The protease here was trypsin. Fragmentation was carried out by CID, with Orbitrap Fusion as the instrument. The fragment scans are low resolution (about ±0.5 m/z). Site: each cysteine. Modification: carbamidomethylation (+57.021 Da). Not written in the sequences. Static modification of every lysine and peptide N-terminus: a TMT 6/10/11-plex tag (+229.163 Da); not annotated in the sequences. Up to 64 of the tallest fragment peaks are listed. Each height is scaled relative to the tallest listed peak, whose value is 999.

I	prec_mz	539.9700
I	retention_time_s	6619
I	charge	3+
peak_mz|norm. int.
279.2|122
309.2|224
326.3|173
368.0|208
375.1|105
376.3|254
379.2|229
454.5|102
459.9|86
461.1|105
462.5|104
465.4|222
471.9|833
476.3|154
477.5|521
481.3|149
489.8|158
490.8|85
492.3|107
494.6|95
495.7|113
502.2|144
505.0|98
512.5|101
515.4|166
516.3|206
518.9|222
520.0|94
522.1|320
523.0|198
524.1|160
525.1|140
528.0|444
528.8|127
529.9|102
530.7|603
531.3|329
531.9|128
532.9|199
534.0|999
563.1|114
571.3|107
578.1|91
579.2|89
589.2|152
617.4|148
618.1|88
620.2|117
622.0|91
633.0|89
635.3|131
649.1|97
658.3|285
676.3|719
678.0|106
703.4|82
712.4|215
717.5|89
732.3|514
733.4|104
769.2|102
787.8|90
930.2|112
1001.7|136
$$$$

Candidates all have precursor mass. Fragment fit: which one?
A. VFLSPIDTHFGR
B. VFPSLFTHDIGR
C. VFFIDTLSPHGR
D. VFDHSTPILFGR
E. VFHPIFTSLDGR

Option A.

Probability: 0.99
Matched peaks: 379.2 -> y3 | 516.3 -> y4 | 617.4 -> y5 | 732.3 -> y6 | 471.9 -> y8^2+ | 515.4 -> y9^2+ | 476.3 -> b2 | 676.3 -> b4 | 534.0 -> prec-H2O^3+ | 733.4 -> y6 M+1